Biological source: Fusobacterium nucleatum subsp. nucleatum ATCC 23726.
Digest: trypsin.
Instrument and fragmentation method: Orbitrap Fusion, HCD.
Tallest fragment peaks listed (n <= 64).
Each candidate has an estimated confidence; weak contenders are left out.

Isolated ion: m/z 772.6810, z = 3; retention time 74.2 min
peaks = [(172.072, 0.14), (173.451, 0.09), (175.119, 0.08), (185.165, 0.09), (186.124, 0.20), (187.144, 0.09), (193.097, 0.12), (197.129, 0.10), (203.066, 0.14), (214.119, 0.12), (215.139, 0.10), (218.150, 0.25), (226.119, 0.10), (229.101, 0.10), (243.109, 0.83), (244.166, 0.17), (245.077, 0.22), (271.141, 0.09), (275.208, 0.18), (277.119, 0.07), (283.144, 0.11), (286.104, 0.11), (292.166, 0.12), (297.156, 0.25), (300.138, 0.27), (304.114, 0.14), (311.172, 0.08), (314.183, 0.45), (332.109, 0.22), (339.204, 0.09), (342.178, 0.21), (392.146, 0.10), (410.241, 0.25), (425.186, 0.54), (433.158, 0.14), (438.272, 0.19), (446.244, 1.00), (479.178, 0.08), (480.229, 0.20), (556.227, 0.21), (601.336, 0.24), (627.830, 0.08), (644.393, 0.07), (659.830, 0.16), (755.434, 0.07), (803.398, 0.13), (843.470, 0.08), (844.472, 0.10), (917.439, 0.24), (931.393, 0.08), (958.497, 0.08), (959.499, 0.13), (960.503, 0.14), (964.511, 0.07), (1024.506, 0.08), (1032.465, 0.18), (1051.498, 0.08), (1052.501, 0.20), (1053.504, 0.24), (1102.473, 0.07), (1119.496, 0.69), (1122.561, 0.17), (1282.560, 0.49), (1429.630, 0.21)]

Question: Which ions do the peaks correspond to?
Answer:
275.208 y2 +KK
438.272 y3 +Y
601.336 y4 +Y
803.398 y6 +SD
917.439 y7 +N
1032.465 y8 +D
1119.496 y9 +S
1282.560 y10 +Y
1429.630 y11 +F
931.393 y15^2
243.109 b3 +AGN
342.178 b4 +V
1102.473 y9-NH3
314.183 a4
271.141 int. GNV
286.104 int. TSD-H2O
304.114 int. TSD
332.109 int. SDE
392.146 int. DEF
433.158 int. TSDE
479.178 int. SDEF

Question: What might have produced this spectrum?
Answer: AGNVLTSDEFYSDNSDYYKK
Probability correct: 0.99

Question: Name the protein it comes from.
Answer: Uridine phosphorylase (deoD, D5RD99), residues 156 to 175.

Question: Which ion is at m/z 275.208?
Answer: For m/z 275.208, the assignment is y2: the last 2 residues (KK), charge 1+.